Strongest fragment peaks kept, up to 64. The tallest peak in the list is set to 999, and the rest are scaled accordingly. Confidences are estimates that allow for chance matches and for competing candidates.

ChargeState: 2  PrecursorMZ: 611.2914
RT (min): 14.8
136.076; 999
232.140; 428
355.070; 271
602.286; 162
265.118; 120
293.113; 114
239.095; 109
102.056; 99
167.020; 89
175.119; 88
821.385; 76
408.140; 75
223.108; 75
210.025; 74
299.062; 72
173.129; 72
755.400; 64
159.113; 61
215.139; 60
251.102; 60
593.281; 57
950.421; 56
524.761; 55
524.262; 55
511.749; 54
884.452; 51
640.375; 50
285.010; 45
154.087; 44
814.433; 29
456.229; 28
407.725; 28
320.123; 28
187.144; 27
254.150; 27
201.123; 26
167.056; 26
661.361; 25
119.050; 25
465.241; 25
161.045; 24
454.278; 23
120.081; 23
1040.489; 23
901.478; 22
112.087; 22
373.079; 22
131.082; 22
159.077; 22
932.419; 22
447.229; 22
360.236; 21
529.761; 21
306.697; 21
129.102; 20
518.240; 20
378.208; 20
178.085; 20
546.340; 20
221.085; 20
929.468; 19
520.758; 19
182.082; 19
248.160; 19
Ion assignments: -
Interpretation: no reliable match

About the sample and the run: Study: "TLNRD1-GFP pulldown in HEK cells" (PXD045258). Organism(s): Homo sapiens. The sample: strain: HEK293T; material: cell lysate; genotype: transient expression of GFP-TLNRD1; treatment: GFP-TLNRD1 bait; medium: DMEM with 10% fetal bovine serum; extract: GFP-Trap pulldown. Protease used: trypsin. Note that the data were acquired on Orbitrap Fusion Lumos with HCD fragmentation.